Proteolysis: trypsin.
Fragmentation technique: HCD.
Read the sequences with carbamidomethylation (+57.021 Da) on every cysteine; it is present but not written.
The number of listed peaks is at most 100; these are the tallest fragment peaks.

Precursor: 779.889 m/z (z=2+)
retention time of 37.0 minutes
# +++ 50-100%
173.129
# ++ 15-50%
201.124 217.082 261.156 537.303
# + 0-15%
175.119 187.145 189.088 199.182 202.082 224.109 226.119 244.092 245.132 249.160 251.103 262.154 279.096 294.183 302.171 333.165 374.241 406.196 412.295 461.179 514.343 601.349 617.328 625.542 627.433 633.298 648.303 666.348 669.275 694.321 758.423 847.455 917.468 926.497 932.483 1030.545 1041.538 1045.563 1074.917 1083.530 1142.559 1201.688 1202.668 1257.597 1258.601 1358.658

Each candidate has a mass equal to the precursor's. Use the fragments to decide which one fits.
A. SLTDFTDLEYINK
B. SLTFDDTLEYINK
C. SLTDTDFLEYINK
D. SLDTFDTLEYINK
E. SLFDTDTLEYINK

C
Ion matches (b and y): 9 for A, 8 for B, 11 for C, 7 for D and 6 for E.

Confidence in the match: very strong, 99%
Peaks accounted for:
m/z 173.129: a_2+
m/z 189.088: internal TD-CO
m/z 201.124: b_2+
m/z 217.082: internal TD
m/z 261.156: y_2+
m/z 302.171: b_3+
m/z 374.241: y_3+
m/z 406.196: internal LEY
m/z 537.303: y_4+
m/z 666.348: y_5+
m/z 926.497: y_7+
m/z 1041.538: y_8+
m/z 1142.559: y_9+
m/z 1257.597: y_10+
m/z 1258.601: y_10+ isotope
m/z 1358.658: y_11+